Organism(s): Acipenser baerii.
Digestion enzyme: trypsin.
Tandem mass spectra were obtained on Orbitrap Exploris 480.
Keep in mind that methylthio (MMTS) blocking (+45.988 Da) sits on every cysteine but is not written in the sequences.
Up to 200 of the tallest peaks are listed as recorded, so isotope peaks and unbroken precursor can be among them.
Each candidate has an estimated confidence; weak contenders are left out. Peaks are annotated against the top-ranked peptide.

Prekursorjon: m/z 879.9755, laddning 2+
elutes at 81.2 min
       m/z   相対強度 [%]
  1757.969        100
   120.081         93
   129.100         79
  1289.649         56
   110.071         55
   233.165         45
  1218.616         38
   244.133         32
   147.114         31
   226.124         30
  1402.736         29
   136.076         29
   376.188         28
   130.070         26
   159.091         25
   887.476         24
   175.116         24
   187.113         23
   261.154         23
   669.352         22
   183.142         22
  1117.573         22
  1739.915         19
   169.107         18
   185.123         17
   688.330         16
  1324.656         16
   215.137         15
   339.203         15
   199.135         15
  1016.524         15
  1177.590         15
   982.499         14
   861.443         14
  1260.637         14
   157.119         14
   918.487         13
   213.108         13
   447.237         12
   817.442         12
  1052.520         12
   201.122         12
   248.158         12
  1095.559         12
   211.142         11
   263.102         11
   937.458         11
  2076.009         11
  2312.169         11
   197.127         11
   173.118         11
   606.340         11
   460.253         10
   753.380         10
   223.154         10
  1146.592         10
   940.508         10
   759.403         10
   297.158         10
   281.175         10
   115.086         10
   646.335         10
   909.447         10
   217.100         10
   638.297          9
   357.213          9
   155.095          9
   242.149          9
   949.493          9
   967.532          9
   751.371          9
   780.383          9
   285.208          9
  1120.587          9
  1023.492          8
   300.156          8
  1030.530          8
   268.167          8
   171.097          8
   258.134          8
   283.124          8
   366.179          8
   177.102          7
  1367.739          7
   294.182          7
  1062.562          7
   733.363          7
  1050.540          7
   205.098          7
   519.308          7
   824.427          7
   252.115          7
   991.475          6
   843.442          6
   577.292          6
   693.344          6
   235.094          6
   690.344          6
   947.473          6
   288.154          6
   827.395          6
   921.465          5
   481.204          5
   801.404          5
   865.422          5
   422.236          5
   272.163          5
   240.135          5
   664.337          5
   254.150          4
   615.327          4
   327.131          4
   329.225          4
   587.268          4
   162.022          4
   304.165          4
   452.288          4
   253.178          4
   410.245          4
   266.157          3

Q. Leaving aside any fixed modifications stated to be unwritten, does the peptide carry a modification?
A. Modifications to report: none.

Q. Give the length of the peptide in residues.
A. Its length is 17 residues.

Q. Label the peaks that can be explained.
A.
175.116	y1
460.253	y4
646.335	y5
759.403	y6
887.476	y8
1016.524	y9
1117.573	y10
1218.616	y11
1289.649	y12
1402.736	y13
244.133	b3
357.213	b4
693.344	y13-NH3²⁺
339.203	b4-H2O
452.288	b5-H2O
115.086	a2
242.149	internal GAL
159.091	Imm-W

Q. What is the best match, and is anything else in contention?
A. AATIIATTEGALWGLDR
Estimated probability: 99%

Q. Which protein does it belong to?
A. cAMP-dependent protein kinase type II-alpha regulatory subunit (EOD39_20732, A0A444UUM2, Acipenser ruthenus), residues 194 to 210.